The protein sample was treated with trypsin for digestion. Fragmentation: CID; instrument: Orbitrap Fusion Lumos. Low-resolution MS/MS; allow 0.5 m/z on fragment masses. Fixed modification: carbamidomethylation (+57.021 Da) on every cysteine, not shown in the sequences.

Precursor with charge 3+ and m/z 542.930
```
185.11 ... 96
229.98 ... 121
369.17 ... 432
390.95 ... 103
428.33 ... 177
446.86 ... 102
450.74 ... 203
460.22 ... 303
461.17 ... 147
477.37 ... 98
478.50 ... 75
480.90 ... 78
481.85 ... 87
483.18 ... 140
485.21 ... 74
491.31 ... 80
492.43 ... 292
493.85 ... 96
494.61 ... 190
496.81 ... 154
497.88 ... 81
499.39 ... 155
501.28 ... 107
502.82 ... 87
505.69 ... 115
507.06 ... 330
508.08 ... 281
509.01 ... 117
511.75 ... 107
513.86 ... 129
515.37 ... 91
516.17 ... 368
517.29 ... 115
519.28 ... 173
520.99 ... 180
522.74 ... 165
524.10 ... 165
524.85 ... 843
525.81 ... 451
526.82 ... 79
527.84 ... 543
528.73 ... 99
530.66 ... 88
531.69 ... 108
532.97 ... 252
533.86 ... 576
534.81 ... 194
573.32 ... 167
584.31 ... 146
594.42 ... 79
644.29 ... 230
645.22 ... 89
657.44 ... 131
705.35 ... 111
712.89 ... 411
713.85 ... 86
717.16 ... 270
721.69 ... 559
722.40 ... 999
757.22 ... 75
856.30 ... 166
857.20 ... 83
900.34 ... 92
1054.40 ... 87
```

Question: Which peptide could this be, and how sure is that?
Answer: AIECHDEQAIIEAK [0.99]

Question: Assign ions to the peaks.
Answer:
460.22 → y4
573.32 → y5
644.29 → y6
657.44 → y11^2
721.69 → y12^2
481.85 → y12^3
185.11 → b2
428.33 → b7^2
492.43 → b8^2
1054.40 → b9
527.84 → b9^2
584.31 → b10^2
705.35 → b12^2
712.89 → y12-18^2
483.18 → b8-18^2
645.22 → y6 isotope

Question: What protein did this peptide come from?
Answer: MICOS complex subunit MIC60 (PIBRA_LOCUS12772, A0A9P0TT87, Pieris brassicae), residues 397 to 410; the same sequence is also encoded elsewhere (other genes: 1).

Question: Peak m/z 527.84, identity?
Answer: The ion b9^2 gives the peak at m/z 527.84; it corresponds to the first 9 residues (AIECHDEQA), charge 2+.

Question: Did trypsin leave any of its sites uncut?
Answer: None were missed.

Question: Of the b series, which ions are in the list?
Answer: b2, b7, b8, b9, b10 and b12.